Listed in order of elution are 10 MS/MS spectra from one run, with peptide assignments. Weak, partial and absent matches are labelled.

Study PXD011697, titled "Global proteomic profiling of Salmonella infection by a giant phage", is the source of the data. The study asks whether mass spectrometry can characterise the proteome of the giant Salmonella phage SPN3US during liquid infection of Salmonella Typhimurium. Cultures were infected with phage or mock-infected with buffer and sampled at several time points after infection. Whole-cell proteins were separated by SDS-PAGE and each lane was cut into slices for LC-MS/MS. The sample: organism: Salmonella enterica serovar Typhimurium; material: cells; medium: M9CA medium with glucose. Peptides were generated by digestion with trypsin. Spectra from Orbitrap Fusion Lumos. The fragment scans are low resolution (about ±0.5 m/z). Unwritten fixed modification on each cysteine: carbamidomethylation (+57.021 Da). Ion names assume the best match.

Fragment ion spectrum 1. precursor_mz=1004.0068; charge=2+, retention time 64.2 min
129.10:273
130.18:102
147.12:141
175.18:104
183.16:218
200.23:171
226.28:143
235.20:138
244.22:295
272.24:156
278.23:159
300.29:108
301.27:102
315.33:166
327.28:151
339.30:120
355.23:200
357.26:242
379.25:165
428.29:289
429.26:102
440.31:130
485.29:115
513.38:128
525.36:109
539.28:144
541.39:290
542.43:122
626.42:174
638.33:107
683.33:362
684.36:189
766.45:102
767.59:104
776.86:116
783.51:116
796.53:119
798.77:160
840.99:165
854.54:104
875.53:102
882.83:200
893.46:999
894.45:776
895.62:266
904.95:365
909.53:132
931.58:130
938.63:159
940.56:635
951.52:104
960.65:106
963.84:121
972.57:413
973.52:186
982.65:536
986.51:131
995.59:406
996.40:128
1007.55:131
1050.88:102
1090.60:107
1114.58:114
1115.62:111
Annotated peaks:
mz,ion
147.12,y1 +K
278.23,y2 +M
379.25,y3 +T
539.28,y4 +C
626.42,y5 +S
683.33,y6 +G
796.53,y7 +L
893.46,y8 +P
244.22,b2 +KD
357.26,b3 +L
428.29,b4 +A
541.39,b5 +L
783.51,b7 +NQ
854.54,b8 +A
1114.58,b10 +M(+15.99)I
129.10,y1-H2O
339.30,b3-H2O
638.33,b6-NH3
766.45,b7-NH3
513.38,a5
429.26,b4 iso1
542.43,b5 iso1
684.36,y6 iso1
Suggested sequence: KDLALNQAM(+15.99)IPLGSCTMK (99%)
Modifications: oxidation on M9; Formula: C84H147N23O27S3; Error: -0.4 ppm; Bonds covered: 14 of 17

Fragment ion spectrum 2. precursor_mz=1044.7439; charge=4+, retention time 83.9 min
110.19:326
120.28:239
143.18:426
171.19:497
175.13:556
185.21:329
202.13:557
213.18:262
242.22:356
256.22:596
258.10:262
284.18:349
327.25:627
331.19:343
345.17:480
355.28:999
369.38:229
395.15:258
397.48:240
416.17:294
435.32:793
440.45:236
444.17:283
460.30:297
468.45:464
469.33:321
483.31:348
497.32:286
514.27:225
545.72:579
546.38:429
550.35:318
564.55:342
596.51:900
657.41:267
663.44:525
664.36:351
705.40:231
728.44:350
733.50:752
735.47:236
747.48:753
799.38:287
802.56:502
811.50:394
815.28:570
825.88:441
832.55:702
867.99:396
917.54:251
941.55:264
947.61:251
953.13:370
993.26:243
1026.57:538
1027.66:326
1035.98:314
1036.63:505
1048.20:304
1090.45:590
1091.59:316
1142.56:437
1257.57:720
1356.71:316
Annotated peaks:
mz,ion
175.13,y1 +R
657.41,y5
728.44,y6 +A
799.38,y7 +A
993.26,y9 +GH
1090.45,y10 +P
596.51,y11(2+) +T
733.50,y20(3+)
171.19,b2 +VA
258.10,b3 +S
444.17,b5 +GE
143.18,a2
416.17,a5
497.32,b6-H2O or y9(2+)
110.19,immonium H
120.28,immonium F
1091.59,y10 iso1
Suggested sequence: VASGEAGGITQHIGAYHVETDNGMITFLDTPGHAAFTSM(+15.99)R (90%)
Modifications: oxidation on M39; Formula: C180H275N51O60S2; Error: -0.3 ppm; Bonds covered: 11 of 39

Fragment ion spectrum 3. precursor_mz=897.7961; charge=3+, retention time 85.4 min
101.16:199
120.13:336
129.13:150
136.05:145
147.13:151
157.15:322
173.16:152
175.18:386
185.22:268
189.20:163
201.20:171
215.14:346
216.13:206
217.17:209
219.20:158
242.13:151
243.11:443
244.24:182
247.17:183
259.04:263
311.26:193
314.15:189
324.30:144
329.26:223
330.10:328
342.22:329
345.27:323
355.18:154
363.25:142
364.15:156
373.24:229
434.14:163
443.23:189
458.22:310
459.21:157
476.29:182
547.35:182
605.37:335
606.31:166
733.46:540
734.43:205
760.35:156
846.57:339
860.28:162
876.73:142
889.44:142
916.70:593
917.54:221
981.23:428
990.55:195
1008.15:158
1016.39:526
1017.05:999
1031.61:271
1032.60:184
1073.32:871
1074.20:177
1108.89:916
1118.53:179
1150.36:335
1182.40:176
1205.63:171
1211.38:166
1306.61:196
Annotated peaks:
mz,ion
175.18,y1 +R
345.27,y3 +AV
605.37,y5 +FI
733.46,y6 +Q
846.57,y7 +L
917.54,y8 +A
1031.61,y9 +N
916.70,y16(2+)
981.23,y17(2+) +E
1016.39,y18(2+) +A
1073.32,y19(2+) +I
1108.89,y20(2+) +A
1182.40,y21(2+) +M(+15.99)
201.20,b2 +LS
329.26,b3 +Q
476.29,b4 +M(+15.99)
547.35,b5 +A
157.15,y1-H2O
311.26,b3-H2O
173.16,a2 or y3(2+)
458.22,y4 or b4-H2O
120.13,immonium F
606.31,y5 iso1
734.43,y6 iso1
1032.60,y9 iso1
Suggested sequence: LSQM(+15.99)AIAELREETGDNALQFIAVR (99%)
Modifications: oxidation on M4; Formula: C115H191N33O39S; Error: -1.2 ppm; Bonds covered: 14 of 23

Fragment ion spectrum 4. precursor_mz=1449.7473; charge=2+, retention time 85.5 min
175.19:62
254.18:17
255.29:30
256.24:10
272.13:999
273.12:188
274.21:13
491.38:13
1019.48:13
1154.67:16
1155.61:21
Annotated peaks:
mz,ion
175.19,y1 +R
272.13,y2 +P
1154.67,y11
491.38,b4
254.18,y2-H2O
255.29,y2-NH3
Suggested sequence: DYLVVATTRPETLLGDTGVAVNPEDPR (30%) / DYLVVATTRPETILGDTGVAVNPEDPR (30%) / none of these (40%)
The I/L forms fit the peaks equally well.

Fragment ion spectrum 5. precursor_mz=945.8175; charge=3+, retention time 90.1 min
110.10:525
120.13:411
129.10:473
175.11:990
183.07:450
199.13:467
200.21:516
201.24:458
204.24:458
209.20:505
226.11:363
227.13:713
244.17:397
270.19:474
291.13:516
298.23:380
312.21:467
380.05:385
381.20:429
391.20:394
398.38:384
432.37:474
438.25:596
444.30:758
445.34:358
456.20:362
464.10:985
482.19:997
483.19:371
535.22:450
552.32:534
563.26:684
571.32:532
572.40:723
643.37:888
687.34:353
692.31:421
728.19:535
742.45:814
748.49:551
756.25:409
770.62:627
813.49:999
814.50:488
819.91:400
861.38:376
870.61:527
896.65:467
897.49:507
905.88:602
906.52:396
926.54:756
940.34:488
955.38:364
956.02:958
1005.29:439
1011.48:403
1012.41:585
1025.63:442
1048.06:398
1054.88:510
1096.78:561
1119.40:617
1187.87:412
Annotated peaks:
mz,ion
175.11,y1 +R
444.30,y4 +PGD
572.40,y5 +K
643.37,y6 +A
742.45,y7 +V
813.49,y8 +A
926.54,y9 +L
1025.63,y10 +V
1096.78,y11 +A
1005.29,y19(2+)
1054.88,y20(2+) +V
1119.40,y21(2+) +E
1187.87,y22(2+) +H
391.20,b4
728.19,b7 +AHE
1012.41,b10 +VNA
563.26,b11(2+) +L
770.62,b14(2+) +REE
819.91,b15(2+) +V
870.61,b16(2+) +T
905.88,b17(2+) +A
110.10,immonium H
814.50,y8 iso1
Suggested sequence: GSMDAHEVNALREEVTAVLAVAKPGDR (99%)
Modifications: none; Formula: C119H199N37O41S; Error: -1.3 ppm; Bonds covered: 18 of 26

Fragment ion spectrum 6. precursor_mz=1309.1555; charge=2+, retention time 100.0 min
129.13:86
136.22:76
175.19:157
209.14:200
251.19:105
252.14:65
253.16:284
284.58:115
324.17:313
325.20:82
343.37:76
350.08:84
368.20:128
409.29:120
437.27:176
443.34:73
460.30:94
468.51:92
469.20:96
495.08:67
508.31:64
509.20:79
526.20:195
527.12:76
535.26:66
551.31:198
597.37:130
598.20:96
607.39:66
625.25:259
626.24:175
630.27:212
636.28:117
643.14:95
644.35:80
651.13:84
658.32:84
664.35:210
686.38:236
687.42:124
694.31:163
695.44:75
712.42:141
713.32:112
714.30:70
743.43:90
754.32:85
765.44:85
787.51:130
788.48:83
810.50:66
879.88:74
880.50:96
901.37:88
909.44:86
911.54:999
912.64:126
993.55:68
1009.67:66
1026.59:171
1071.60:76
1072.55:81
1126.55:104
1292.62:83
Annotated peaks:
mz,ion
175.19,y1 +R
630.27,y7
743.43,y8 +L
911.54,y10 +PA
1026.59,y11 +D
209.14,b2 +AH
324.17,b3 +D
437.27,b4 +I
551.31,b5 +N
664.35,b6 +L
765.44,b7 +T
1009.67,y11-NH3
409.29,a4
636.28,a6
912.64,y10 iso1
Suggested sequence: AHDINLTNLLEEEVDPALGNGGLGR (90%) / DHDTGVSPVFAGGIEYAITPEIATR at M+1 (5%)
More than one sequence is compatible with the scan.
Modifications: none; Formula: C111H181N33O40; Error: -6.8 ppm; Bonds covered: 11 of 24

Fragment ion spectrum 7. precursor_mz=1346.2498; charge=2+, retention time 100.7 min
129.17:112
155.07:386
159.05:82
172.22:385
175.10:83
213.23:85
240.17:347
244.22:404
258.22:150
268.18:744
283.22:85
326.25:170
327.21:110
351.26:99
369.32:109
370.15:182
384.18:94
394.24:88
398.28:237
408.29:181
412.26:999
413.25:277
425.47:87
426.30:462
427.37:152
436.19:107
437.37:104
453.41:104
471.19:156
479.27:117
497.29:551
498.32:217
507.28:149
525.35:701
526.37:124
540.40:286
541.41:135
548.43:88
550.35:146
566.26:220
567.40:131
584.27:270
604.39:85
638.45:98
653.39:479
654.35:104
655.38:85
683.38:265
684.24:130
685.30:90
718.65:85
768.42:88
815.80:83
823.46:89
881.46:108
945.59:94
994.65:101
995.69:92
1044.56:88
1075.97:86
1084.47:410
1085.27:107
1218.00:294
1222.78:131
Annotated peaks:
mz,ion
244.22,y2 +PK
540.40,y5 +KPA
653.39,y6 +I
768.42,y7 +D
881.46,y8 +L
994.65,y9 +L
1222.78,y11 +VE
1084.47,y20(2+)
1218.00,y23(2+) +PGI
159.05,b2 +TG
258.22,b3 +V
525.35,b6 +PGI
129.17,y1-H2O
240.17,b3-H2O
507.28,b6-H2O
604.39,b7-H2O
384.18,a5
497.29,a6
394.24,b5-H2O or y4-H2O
412.26,y4 or b5
526.37,b6 iso1
541.41,y5 iso1
654.35,y6 iso1
Suggested sequence: TGVPGIPANSTLVFDVELLDIKPAPK (90%)
Modifications: none; Formula: C124H203N29O37; Error: -1.6 ppm; Bonds covered: 10 of 25

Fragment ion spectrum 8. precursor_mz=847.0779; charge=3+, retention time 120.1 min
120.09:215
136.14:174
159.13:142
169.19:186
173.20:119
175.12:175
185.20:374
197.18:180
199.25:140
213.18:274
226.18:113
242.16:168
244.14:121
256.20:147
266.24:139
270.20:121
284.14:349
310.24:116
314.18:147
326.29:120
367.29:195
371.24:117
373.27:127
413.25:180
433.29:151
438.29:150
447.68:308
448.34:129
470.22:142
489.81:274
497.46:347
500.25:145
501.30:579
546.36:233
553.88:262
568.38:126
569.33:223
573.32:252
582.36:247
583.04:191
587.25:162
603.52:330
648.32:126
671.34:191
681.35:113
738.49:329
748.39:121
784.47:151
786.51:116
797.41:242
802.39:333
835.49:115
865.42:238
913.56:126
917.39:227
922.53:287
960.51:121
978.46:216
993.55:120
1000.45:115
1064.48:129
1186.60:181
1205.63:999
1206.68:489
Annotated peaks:
mz,ion
175.12,y1 +R
501.30,y4 +PQT
648.32,y5 +M(+15.99)
373.27,y6(2+) +P
802.39,y7 +G
917.39,y8 +D
1064.48,y9 +F
568.38,y10(2+) +A
865.42,b8
978.46,b9 +L
738.49,b14(2+)
213.18,b2-H2O
748.39,b7-H2O
960.51,b9-H2O
120.09,immonium F
Suggested sequence: VMSM(+15.99)VDSVLLVVDAFDGPM(+15.99)PQTR (55%) / VM(+15.99)SMVDSVLLVVDAFDGPM(+15.99)PQTR (35%)
These differ only in where the modification sits.

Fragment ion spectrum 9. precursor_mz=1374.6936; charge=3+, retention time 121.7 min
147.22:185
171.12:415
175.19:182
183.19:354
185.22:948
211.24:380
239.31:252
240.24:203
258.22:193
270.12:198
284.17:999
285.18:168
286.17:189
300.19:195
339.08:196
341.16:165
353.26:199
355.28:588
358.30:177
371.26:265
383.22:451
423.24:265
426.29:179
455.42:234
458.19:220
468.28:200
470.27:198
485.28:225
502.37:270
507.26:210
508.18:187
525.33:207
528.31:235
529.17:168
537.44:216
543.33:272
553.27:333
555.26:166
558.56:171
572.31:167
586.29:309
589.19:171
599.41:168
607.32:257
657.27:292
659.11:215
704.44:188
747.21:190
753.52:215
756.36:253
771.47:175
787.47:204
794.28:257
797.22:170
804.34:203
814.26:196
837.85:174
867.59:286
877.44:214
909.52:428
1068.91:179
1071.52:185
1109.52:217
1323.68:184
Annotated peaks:
mz,ion
147.22,y1 +K
423.24,y3 +YL
586.29,y4 +Y
657.27,y5 +A
794.28,y6 +H
1109.52,y8 +WE
555.26,y8(2+)
1323.68,y10 +DV
185.22,b2 +LA
284.17,b3 +V
383.22,b4 +V
470.27,b5 +S
756.36,b8 +TAN
553.27,b6-H2O
355.28,a4
543.33,a6
Suggested sequence: LAVVSTANQDSPLM(+15.99)GEAISGASGFPIVGLDVWEHAYYLK (90%)
Modifications: oxidation on M14; Formula: C187H285N45O58S; Error: +3.2 ppm; Bonds covered: 12 of 38

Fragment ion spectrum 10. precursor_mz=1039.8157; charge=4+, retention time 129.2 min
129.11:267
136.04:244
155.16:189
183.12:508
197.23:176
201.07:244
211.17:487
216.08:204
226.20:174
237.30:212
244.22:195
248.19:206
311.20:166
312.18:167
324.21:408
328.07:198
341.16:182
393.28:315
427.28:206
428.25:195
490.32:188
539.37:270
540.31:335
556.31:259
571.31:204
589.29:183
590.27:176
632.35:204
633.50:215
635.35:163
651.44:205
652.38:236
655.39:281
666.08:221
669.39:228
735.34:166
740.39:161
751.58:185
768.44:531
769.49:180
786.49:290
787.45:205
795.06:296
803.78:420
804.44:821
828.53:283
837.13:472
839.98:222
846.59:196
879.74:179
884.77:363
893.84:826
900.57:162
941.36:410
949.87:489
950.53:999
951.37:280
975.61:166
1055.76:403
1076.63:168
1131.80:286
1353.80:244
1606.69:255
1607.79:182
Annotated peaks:
mz,ion
248.19,y2 +TK
490.32,y4 +EL
632.35,y6 +AA
1353.80,y12
1606.69,y15 +PGV
803.78,y15(2+)
211.17,b2 +LP
312.18,b3 +T
540.31,b5 +EV
669.39,b6 +E
768.44,b7 +V
786.49,b16(2+)
837.13,b17(2+) +T
893.84,b18(2+) +I
950.53,b19(2+) +L
129.11,y1-H2O
651.44,b6-H2O
183.12,a2
740.39,a7
769.49,b7 iso1
1607.79,y15 iso1
Suggested sequence: LPTEVEVPVIGGHSGVTILPLLSQIPGVSFTEQEAAELTK (90%)
Modifications: none; Formula: C188H307N45O60; Error: -0.4 ppm; Bonds covered: 14 of 39